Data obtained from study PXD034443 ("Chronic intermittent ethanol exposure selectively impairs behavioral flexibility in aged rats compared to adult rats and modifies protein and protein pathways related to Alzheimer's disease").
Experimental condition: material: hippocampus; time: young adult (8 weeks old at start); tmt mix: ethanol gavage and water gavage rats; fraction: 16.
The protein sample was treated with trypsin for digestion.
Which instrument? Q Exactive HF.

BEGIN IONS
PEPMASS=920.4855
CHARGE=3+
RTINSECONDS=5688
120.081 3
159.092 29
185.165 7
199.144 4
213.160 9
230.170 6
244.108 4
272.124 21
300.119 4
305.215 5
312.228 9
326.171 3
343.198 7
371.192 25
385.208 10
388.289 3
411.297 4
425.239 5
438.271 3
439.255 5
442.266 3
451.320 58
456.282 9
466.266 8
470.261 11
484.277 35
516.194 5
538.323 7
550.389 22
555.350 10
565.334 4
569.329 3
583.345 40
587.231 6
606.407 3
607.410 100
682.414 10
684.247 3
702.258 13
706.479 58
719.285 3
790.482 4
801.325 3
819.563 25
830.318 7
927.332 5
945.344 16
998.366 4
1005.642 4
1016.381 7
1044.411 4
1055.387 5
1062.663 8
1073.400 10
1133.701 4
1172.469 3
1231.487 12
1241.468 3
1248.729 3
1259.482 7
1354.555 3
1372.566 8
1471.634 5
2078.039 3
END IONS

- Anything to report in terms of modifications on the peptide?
  Yep: a TMTpro tag on K24.

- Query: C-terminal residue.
  Residue: lysine (K).

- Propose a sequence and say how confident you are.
  #1 GDVVLVVPSDSEADQDAGWLVGVK(+304.21) (confidence 0.99)

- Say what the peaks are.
  * 159.092 = immonium W
* 185.165 = VL-CO internal
* 199.144 = VV internal
* 213.160 = VL internal
* 244.108 = GW internal
* 272.124 = b3
* 300.119 = PSD internal
* 305.215 = tag ion
* 312.228 = VVL internal
* 343.198 = a4
* 371.192 = b4
* 411.297 = VVLV internal
* 451.320 = y1
* 456.282 = a5
* 466.266 = b5-H2O
* 484.277 = b5
* 516.194 = PSDSE internal
* 550.389 = y2
* 555.350 = a6
* 565.334 = b6-H2O
* 583.345 = b6
* 587.231 = PSDSEA internal
* 607.410 = y3
* 682.414 = b7
* 706.479 = y4
* 819.563 = y5
* 1005.642 = y6
* 1062.663 = y7
* 1133.701 = y8
* 1248.729 = y9
* 2078.039 = y17

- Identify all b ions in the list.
  b3, b4, b5, b6 and b7.